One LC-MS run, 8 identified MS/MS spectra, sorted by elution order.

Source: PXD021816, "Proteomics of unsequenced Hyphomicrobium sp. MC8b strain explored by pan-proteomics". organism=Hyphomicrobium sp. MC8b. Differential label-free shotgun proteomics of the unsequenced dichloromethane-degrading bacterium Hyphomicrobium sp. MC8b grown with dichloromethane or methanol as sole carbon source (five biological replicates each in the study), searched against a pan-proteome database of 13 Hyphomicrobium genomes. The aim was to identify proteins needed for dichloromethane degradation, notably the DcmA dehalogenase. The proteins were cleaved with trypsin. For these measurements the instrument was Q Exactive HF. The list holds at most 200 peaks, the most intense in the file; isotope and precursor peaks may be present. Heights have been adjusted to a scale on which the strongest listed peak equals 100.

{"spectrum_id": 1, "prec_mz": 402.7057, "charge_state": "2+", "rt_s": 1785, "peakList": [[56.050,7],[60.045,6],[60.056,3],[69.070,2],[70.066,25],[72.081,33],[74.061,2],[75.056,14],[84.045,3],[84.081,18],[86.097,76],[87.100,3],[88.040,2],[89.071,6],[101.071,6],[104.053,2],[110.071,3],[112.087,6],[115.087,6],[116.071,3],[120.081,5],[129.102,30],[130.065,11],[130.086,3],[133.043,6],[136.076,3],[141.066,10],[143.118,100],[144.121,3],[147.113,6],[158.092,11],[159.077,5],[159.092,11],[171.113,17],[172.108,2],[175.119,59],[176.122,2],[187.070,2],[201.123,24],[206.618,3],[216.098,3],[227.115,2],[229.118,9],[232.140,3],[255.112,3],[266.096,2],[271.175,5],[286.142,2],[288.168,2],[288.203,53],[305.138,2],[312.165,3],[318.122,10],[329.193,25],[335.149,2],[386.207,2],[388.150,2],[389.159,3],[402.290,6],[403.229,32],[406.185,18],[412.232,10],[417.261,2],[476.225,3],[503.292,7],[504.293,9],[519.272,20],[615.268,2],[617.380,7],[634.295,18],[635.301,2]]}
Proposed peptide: GIDLAC(+57.02)R
Posterior probability: 95%
Calculated mass: 803.3960 Da
Precursor error: +1.1 ppm
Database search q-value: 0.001
Fragment ions: 86.097: imm L/I; 87.100: imm L/I 13C; 88.040: imm D; 112.087: imm R-NH3; 133.043: imm C(cam); 143.118: a2; 144.121: a2 13C; 158.092: y1-NH3; 171.113: b2; 175.119: y1; 176.122: y1 13C; 201.123: int. ID-CO; 229.118: int. ID; 286.142: b3; 318.122: y2-NH3; 335.149: y2; 389.159: y3-NH3; 406.185: y3; 519.272: y4; 634.295: y5; 635.301: y5 13C

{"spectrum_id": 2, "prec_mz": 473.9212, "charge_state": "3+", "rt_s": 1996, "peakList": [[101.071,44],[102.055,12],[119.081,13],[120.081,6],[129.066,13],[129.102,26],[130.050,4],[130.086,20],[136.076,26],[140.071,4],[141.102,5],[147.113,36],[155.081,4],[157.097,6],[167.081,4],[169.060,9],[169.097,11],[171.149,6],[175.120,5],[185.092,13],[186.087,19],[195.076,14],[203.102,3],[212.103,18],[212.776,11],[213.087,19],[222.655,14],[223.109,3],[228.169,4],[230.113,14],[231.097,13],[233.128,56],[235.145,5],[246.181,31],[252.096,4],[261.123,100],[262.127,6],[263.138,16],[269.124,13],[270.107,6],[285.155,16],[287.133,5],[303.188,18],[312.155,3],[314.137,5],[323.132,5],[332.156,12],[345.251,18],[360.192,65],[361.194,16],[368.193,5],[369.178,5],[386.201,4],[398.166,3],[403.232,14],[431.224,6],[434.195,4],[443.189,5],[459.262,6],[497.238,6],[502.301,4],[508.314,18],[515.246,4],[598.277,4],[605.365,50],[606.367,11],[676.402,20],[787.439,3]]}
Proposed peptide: VGQTETQAPYVVK
Posterior probability: 99%
Calculated mass: 1418.7405 Da
Precursor error: +0.9 ppm
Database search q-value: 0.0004
Fragment ions: 101.071: imm Q; 102.055: imm E; 129.102: a2; 130.086: y1-NH3; 136.076: imm Y; 147.113: y1; 157.097: b2; 228.169: y2-H2O; 246.181: y2; 269.124: int. GQT-H2O; 285.155: b3; 287.133: int. GQT; 303.188: y5^2; 345.251: y3; 360.192: int. PYV; 361.194: int. PYV 13C; 368.193: b4-H2O; 369.178: b4-NH3; 386.201: b4; 459.262: int. PYVV; 497.238: b5-H2O; 508.314: y4; 515.246: b5; 598.277: b6-H2O; 605.365: y5; 606.367: y5 13C; 676.402: y6; 787.439: y7-NH3

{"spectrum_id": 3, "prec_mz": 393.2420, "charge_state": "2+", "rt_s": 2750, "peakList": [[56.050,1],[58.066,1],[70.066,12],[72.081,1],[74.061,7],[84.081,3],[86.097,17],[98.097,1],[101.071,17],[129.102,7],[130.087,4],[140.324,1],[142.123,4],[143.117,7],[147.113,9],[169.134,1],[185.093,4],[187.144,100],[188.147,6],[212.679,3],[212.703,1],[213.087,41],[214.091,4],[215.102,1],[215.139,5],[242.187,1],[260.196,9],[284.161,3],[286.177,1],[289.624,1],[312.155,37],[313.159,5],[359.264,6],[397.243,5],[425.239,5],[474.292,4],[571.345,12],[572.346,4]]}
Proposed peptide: TLPDVLK
Posterior probability: 99%
Calculated mass: 784.4695 Da
Precursor error: -0.0 ppm
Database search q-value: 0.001
Fragment ions: 70.066: imm P; 72.081: imm V; 74.061: a1; 84.081: imm K-NH3; 86.097: imm L/I; 129.102: y1-H2O; 130.087: y1-NH3; 147.113: y1; 185.093: int. PD-CO; 187.144: a2; 188.147: a2 13C; 213.087: int. PD; 214.091: int. PD 13C; 215.102: int. DV; 215.139: b2; 242.187: y2-H2O; 260.196: y2; 286.177: y5^2; 312.155: int. PDV; 313.159: int. PDV 13C; 359.264: y3; 425.239: int. LPDV; 474.292: y4; 571.345: y5; 572.346: y5 13C

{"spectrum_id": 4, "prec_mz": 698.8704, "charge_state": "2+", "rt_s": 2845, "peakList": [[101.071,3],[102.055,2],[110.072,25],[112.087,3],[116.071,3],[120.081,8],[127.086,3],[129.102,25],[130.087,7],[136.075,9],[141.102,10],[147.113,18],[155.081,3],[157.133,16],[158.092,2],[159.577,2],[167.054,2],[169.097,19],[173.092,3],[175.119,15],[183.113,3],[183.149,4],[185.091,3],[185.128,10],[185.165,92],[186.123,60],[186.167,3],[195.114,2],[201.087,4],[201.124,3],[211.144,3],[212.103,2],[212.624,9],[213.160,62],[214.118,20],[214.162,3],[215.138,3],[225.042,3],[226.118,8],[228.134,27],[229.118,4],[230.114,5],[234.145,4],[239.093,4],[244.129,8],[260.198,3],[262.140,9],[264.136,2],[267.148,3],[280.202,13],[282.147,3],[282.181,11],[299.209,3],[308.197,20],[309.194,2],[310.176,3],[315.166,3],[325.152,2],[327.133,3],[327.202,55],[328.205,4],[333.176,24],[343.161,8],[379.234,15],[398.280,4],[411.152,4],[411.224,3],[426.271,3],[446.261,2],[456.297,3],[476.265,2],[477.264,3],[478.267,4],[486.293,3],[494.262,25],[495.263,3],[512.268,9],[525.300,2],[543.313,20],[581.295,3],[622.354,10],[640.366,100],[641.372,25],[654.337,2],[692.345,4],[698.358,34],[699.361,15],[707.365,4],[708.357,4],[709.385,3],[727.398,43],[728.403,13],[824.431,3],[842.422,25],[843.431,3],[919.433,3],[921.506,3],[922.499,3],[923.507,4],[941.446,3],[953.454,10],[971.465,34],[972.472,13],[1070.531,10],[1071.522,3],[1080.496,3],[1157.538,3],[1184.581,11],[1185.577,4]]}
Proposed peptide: VLNVEDSPPVAEK
Posterior probability: 99%
Calculated mass: 1395.7246 Da
Precursor error: +1.2 ppm
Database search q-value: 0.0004
Fragment ions: 102.055: imm E; 129.102: y1-H2O; 130.087: y1-NH3; 147.113: y1; 173.092: int. AE-CO; 185.091: int. SP; 185.165: a2; 186.123: int. NV-CO; 186.167: a2 13C; 195.114: int. PP; 201.087: int. AE; 201.124: int. VE-CO; 213.160: b2; 214.118: int. NV; 214.162: b2 13C; 228.134: int. LN; 229.118: int. VE; 264.136: int. SPP-H2O; 282.147: int. SPP; 299.209: a3; 309.194: b3-H2O; 310.176: b3-NH3; 325.152: int. NVE-H2O; 327.202: b3; 328.205: b3 13C; 343.161: int. NVE; 426.271: b4; 446.261: y4; 494.262: int. PPVAE; 495.263: int. PPVAE 13C; 525.300: y5-H2O; 543.313: y5; 622.354: y6-H2O; 640.366: y6; 641.372: y6 13C; 709.385: y7-H2O; 727.398: y7; 728.403: y7 13C; 842.422: y8; 843.431: y8 13C; 953.454: y9-H2O; 971.465: y9; 972.472: y9 13C; 1070.531: y10; 1184.581: y11; 1185.577: y11 13C

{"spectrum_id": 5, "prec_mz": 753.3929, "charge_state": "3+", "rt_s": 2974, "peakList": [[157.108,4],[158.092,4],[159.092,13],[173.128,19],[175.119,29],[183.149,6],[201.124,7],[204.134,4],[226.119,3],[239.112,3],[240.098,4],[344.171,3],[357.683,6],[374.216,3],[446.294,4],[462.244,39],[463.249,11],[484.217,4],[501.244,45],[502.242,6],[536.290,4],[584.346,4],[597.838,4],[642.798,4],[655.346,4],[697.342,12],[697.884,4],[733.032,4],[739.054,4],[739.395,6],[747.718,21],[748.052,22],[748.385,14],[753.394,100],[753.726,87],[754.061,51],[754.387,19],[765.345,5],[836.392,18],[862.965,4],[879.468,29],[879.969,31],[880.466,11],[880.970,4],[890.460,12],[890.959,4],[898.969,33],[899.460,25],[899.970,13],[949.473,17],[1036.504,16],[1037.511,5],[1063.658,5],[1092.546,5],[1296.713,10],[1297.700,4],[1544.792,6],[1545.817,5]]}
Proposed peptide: RTQDGRPIANLSIATSDTWR
Posterior probability: 90%
Calculated mass: 2257.1563 Da
Precursor error: +0.2 ppm
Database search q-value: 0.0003
Fragment ions: 157.108: y1-H2O; 158.092: y1-NH3; 159.092: imm W; 173.128: int. LS-CO; 175.119: y1; 201.124: int. LS; 344.171: y2-NH3; 357.683: b6^2; 462.244: y3; 463.249: y3 13C; 484.217: b4-NH3; 501.244: b4; 655.346: b12^2; 697.342: b6-NH3; 747.718: precursor-NH3^3; 748.052: precursor-NH3^3 13C; 748.385: precursor-NH3^3 13C2; 753.394: precursor^3; 753.726: precursor^3 13C; 754.061: precursor^3 13C2; 765.345: y6; 836.392: y7; 879.468: y16^2; 879.969: y16^2 13C; 880.466: y16^2 13C2; 880.970: y16^2 13C3; 890.460: b17-NH3^2; 890.959: b17-NH3^2 13C; 898.969: b17^2; 949.473: y8; 1036.504: y9; 1037.511: y9 13C; 1092.546: b10-NH3; 1544.792: y14

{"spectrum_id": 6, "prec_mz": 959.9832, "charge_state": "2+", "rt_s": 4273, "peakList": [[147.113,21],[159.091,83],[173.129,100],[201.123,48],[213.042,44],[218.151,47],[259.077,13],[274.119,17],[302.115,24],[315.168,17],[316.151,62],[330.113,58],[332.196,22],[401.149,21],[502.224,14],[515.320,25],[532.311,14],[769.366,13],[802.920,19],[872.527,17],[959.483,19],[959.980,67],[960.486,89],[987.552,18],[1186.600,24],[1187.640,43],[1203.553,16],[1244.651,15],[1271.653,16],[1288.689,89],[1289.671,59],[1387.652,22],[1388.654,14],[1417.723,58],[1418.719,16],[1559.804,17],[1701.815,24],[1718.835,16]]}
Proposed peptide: SLDWETAEDRLASLNAK
Posterior probability: 99%
Calculated mass: 1917.9432 Da
Precursor error: +4.5 ppm
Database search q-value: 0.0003
Fragment ions: 147.113: y1; 159.091: imm W; 173.129: a2; 201.123: b2; 218.151: y2; 274.119: int. DW-CO; 302.115: int. DW; 315.168: y3-NH3; 316.151: b3; 332.196: y3; 532.311: y5; 872.527: y8; 959.980: precursor^2; 960.486: precursor^2 13C; 987.552: y9; 1187.640: y11; 1271.653: y12-NH3; 1288.689: y12; 1387.652: b12; 1388.654: b12 13C; 1417.723: y13; 1418.719: y13 13C; 1701.815: b15; 1718.835: y15

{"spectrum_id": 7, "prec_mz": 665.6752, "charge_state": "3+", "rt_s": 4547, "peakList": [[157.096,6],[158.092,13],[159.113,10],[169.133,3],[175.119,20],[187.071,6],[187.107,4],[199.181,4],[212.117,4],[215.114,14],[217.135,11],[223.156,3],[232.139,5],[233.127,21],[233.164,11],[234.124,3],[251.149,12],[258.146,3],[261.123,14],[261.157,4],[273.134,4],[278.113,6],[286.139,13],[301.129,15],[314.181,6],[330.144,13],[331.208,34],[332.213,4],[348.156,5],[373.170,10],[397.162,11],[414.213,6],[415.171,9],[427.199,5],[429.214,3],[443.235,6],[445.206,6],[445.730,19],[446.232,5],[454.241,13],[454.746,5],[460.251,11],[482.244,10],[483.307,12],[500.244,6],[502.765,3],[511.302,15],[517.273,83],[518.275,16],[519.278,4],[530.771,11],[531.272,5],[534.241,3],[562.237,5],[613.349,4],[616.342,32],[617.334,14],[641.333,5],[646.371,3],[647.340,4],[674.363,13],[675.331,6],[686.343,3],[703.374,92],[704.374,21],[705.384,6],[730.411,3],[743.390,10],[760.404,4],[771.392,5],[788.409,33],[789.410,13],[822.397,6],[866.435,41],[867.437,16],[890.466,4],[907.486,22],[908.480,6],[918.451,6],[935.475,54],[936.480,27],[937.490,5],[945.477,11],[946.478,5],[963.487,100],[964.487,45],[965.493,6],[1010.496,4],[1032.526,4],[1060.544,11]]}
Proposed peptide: FLLHYNFPPYSVGEVGR
Posterior probability: 99%
Calculated mass: 1994.0050 Da
Precursor error: -0.6 ppm
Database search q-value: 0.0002
Fragment ions: 157.096: int. VG; 158.092: y1-NH3; 159.113: int. SV-CO; 175.119: y1; 187.071: int. GE; 187.107: int. SV; 215.114: y2-NH3; 223.156: int. LH-CO; 232.139: y2; 233.127: int. PY-CO; 233.164: a2; 251.149: int. LH; 261.123: int. PY; 261.157: b2; 273.134: int. HY-CO; 278.113: int. YN; 286.139: int. VGE; 301.129: int. HY; 314.181: y3-NH3; 330.144: int. PYS-H2O; 331.208: y3; 332.213: y3 13C; 348.156: int. PYS; 373.170: int. SVGE; 414.213: int. LHY; 415.171: int. HYN; 445.206: int. PPYS; 460.251: y4; 482.244: y9^2; 483.307: a4; 500.244: y5-NH3; 511.302: b4; 517.273: y5; 518.275: y5 13C; 519.278: y5 13C2; 530.771: y10^2; 531.272: y10^2 13C; 562.237: int. HYNF; 616.342: y6; 646.371: a5; 674.363: b5; 686.343: y7-NH3; 703.374: y7; 704.374: y7 13C; 771.392: b6-NH3; 788.409: b6; 789.410: b6 13C; 866.435: y8; 867.437: y8 13C; 907.486: a7; 918.451: b7-NH3; 935.475: b7; 936.480: b7 13C; 937.490: b7 13C2; 945.477: y9-H2O; 946.478: y9-H2O 13C; 963.487: y9; 964.487: y9 13C; 965.493: y9 13C2; 1032.526: b8; 1060.544: y10

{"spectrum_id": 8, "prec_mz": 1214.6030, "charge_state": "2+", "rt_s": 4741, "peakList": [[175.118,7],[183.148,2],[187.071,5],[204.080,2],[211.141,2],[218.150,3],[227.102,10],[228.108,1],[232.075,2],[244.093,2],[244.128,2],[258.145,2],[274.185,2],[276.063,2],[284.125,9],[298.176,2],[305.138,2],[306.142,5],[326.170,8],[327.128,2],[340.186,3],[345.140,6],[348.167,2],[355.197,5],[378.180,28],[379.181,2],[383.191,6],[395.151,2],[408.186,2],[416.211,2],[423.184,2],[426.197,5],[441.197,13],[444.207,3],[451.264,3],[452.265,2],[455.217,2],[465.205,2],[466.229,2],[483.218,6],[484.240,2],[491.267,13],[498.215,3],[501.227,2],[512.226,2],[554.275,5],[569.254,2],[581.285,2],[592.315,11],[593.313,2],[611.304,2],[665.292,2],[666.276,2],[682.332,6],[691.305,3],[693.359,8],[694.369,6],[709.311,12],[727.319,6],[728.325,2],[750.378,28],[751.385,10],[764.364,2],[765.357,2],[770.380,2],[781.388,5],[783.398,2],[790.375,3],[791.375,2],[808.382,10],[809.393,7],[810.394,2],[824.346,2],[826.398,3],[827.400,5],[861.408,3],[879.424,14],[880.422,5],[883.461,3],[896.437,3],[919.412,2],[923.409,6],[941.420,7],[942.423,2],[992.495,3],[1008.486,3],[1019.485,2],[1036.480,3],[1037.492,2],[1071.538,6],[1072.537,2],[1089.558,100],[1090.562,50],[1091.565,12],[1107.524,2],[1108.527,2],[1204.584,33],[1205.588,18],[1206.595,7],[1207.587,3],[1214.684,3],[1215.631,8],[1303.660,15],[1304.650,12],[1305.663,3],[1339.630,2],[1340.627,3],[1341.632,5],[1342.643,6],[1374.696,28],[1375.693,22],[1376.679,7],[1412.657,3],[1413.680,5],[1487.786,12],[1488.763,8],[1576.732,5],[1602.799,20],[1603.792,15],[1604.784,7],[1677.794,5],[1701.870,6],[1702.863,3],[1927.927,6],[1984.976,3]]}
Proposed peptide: VGTGEGPEVDIAVDPLEGTTIC(+57.02)AK
Posterior probability: 99%
Calculated mass: 2427.1839 Da
Precursor error: +3.1 ppm
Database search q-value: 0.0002
Fragment ions: 187.071: int. GE; 204.080: int. C(+57.02)A-CO; 218.150: y2; 227.102: int. PE; 228.108: int. PE 13C; 232.075: int. C(+57.02)A; 244.093: int. GEG; 258.145: b3; 284.125: int. EGP; 326.170: int. PEV; 340.186: int. PLE; 345.140: int. GTGE; 378.180: y3; 379.181: y3 13C; 383.191: int. GPEV; 416.211: a5; 426.197: b5-H2O; 441.197: int. PEVD; 444.207: b5; 483.218: b6-H2O; 491.267: y4; 501.227: b6; 592.315: y5; 593.313: y5 13C; 693.359: y6; 694.369: y6 13C; 709.311: b8-H2O; 727.319: b8; 728.325: b8 13C; 750.378: y7; 751.385: y7 13C; 808.382: b9-H2O; 826.398: b9; 861.408: y8-H2O; 879.424: y8; 880.422: y8 13C; 923.409: b10-H2O; 941.420: b10; 942.423: b10 13C; 992.495: y9; 1036.480: b11-H2O; 1037.492: b11-H2O 13C; 1071.538: y10-H2O; 1072.537: y10-H2O 13C; 1089.558: y10; 1090.562: y10 13C; 1091.565: y10 13C2; 1107.524: b12-H2O; 1108.527: b12-H2O 13C; 1204.584: y11; 1205.588: y11 13C; 1206.595: y11 13C2; 1303.660: y12; 1339.630: b14; 1340.627: b14 13C; 1374.696: y13; 1375.693: y13 13C; 1487.786: y14; 1602.799: y15; 1603.792: y15 13C; 1604.784: y15 13C2; 1701.870: y16; 1702.863: y16 13C; 1984.976: y19